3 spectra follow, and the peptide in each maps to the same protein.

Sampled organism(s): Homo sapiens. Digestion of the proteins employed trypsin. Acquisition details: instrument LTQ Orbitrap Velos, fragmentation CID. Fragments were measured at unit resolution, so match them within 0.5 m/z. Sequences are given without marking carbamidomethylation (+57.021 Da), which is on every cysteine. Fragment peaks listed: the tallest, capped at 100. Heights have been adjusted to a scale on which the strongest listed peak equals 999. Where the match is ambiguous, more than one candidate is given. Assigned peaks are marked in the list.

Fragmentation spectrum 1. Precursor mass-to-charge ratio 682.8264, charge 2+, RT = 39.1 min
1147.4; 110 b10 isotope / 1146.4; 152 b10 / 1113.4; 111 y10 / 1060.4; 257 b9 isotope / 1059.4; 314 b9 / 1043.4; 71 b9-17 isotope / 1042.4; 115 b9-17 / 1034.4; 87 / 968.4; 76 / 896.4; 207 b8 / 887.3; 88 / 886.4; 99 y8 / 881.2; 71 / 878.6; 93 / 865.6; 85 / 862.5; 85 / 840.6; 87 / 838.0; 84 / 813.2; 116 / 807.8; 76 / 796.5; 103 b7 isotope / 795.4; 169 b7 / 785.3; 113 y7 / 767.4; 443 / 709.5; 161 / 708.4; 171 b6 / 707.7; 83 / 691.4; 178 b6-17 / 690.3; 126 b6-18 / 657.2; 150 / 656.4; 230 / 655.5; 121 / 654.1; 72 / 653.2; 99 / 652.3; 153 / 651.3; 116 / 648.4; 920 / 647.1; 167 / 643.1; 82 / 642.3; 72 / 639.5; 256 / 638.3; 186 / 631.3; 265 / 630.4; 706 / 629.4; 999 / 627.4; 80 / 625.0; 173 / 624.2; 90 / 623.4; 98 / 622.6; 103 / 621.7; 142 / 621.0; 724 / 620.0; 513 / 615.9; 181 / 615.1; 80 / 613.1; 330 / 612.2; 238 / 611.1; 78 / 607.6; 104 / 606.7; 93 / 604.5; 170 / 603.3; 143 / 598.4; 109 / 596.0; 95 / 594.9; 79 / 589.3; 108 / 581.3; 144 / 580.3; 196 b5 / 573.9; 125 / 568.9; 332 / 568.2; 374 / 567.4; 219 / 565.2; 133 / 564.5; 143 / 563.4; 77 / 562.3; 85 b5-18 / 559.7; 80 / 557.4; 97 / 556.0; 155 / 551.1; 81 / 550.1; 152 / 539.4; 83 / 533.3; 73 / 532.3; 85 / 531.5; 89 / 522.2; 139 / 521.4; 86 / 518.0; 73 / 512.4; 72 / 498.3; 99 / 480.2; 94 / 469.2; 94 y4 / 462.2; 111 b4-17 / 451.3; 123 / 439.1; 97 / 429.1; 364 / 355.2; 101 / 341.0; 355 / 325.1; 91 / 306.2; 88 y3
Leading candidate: DK(+8)LNTQSTYSEA
Chance of being right: 0.99
Lower-ranked matches: -

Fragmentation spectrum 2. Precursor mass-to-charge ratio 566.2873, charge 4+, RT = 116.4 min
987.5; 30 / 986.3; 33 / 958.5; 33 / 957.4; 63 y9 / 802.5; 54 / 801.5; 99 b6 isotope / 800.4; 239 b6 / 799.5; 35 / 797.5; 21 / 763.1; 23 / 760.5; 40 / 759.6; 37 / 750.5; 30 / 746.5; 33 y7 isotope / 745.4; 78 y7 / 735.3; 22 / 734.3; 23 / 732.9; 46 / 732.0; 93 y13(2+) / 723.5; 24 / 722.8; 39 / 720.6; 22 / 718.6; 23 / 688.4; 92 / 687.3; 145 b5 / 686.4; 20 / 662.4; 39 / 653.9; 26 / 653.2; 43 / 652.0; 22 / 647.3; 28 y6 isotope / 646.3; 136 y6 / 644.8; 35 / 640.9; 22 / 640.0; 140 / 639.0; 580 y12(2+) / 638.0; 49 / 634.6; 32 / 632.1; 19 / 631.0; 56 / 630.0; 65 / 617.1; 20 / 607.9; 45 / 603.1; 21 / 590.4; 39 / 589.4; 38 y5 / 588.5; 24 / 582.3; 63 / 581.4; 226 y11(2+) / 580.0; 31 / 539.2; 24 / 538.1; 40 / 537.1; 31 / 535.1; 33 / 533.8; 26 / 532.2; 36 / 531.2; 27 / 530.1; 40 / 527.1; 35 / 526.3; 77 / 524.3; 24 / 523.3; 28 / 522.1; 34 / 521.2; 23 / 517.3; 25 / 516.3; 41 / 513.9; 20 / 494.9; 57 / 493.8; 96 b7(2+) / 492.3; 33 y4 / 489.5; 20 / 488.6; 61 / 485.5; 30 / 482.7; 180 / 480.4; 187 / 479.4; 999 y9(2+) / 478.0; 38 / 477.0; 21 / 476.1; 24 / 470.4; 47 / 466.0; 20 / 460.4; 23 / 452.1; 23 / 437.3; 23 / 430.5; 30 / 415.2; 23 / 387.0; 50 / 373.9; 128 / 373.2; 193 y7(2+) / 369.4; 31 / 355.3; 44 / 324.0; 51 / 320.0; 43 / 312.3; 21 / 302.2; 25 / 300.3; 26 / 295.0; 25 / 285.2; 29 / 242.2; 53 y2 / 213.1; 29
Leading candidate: YDR(+10)LEIWDGFPDVGPHIGR(+10)
Chance of being right: 0.99
Lower-ranked matches: -

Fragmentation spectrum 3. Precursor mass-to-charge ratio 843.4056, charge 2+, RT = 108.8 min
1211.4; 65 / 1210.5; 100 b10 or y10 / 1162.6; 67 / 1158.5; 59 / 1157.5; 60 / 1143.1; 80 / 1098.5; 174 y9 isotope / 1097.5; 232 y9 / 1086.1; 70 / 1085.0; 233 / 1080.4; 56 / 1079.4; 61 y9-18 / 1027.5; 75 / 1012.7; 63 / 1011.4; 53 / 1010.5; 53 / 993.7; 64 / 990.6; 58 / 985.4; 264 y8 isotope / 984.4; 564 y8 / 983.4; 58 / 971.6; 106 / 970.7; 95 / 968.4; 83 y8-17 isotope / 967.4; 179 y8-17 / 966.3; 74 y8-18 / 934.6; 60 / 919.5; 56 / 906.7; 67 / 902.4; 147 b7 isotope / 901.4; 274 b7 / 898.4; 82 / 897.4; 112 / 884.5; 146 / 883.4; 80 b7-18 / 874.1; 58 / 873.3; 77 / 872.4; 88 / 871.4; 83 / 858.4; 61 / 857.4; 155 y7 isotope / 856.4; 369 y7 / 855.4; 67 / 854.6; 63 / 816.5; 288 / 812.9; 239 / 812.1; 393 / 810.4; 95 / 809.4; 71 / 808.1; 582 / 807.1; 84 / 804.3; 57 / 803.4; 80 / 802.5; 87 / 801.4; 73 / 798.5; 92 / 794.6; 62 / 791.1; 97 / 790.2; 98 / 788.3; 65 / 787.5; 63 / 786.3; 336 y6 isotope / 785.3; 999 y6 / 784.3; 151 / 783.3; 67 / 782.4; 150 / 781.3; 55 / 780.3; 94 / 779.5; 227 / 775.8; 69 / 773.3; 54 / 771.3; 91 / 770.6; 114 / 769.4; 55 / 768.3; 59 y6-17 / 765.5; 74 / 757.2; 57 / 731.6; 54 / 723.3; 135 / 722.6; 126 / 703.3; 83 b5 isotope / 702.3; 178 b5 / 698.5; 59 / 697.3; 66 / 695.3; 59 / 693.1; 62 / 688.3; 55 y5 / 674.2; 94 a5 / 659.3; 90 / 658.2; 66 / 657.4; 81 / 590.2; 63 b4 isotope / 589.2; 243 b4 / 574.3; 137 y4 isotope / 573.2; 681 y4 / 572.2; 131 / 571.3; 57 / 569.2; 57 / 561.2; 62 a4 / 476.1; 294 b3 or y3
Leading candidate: CEWLIQAPDPYQR(+10)
Chance of being right: 0.99
Lower-ranked matches: -

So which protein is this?
Neuropilin-1 (NRP1, O14786).

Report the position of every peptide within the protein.
CEWLIQAPDPYQR (54-66), YDRLEIWDGFPDVGPHIGR (208-226), DKLNTQSTYSEA (912-923).

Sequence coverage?
They account for 44 of the protein's 923 residues (5%).